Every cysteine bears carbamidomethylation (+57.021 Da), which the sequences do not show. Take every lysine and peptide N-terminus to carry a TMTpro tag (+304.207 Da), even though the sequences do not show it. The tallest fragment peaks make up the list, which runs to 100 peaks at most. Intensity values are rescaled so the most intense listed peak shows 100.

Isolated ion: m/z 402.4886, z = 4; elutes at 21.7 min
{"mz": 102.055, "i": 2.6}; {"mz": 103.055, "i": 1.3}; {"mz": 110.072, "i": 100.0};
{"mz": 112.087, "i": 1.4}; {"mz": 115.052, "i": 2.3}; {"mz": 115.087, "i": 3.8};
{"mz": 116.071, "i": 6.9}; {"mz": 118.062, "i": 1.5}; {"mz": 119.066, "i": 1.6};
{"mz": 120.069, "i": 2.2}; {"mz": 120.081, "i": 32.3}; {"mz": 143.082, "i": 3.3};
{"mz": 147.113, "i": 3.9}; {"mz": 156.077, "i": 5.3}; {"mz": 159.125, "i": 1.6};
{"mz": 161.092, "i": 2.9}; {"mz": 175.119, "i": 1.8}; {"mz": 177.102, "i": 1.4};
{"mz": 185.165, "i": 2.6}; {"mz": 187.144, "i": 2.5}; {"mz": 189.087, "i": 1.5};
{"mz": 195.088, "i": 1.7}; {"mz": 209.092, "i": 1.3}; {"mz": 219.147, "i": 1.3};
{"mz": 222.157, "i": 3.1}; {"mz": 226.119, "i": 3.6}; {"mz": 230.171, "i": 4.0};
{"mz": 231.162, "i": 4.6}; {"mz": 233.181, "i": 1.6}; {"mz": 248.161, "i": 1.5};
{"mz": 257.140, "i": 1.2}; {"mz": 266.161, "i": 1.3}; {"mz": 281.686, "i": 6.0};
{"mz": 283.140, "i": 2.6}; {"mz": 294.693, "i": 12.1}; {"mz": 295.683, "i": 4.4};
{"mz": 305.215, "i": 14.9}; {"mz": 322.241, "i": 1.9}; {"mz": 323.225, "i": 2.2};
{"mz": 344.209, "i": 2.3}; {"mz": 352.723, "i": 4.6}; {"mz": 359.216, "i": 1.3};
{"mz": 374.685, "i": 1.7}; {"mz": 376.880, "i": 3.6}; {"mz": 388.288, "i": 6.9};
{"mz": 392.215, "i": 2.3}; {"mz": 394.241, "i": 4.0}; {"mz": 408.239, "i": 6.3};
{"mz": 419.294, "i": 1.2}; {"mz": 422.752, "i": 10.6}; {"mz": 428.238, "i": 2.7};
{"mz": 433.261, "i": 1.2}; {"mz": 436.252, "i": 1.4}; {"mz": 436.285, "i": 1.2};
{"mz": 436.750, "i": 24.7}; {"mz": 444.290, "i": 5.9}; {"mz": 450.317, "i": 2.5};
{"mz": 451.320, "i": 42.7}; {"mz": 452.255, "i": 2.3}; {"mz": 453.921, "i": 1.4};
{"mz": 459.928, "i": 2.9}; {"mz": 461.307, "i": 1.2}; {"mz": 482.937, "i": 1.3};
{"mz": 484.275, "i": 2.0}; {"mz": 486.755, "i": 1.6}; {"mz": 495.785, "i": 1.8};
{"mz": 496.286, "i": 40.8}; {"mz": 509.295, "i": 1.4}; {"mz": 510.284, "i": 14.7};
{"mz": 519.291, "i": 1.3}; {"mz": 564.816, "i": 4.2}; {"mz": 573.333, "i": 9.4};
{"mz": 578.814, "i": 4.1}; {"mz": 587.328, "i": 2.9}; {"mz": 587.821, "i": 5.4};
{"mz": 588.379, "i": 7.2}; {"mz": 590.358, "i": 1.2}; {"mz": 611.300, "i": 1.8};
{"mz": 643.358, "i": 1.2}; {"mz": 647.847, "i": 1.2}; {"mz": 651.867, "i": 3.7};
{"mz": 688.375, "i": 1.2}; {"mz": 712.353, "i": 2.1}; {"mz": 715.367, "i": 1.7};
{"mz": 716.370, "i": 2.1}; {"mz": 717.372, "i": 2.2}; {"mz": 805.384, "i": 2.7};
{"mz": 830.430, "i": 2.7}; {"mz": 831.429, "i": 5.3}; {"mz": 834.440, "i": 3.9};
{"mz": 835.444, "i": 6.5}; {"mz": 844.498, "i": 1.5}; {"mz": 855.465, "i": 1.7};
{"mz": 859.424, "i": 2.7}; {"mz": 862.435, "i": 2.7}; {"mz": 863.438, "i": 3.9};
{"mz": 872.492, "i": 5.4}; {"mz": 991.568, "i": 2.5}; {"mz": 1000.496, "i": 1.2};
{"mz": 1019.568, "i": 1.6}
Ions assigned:
- Imm-E, 102.055
- Imm-H, 110.072
- Imm-R-NH3, 112.087
- Imm-F, 120.081
- internal PQ, 226.119
- b1^2+, 231.162
- internal PQG, 283.140
- y2^2+, 294.693
- b2^2+, 295.683
- cleaved tag, 305.215
- b3^2+, 344.209
- b4^2+, 408.239
- b5-NH3^2+, 428.238
- b5^2+, 436.750
- y1, 451.320
- y5-NH3^2+, 452.255
- y6^2+, 509.295
- b6^2+, 510.284
- b2-NH3, 573.333
- b7^2+, 578.814
- y2, 588.379
- b2, 590.358
- a5, 844.498
- b5-NH3, 855.465
- b5, 872.492
- a6, 991.568
- b6, 1019.568
Proposed sequence: REPQGFHK 0.99
Precursor error: +1.0 ppm
Matched intensity: 57%
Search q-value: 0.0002
Protein: Cation-independent mannose-6-phosphate receptor (IGF2R, P11717)
Species: Homo sapiens
Precursor neutral mass: 1605.925 Da
Order not shown by the fragments: none

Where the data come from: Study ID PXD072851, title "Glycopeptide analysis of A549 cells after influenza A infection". The sample: organism: Homo sapiens; influenza A virus; strain: A549; material: cells; fraction: F13. Digested with trypsin. Fragmentation method: HCD.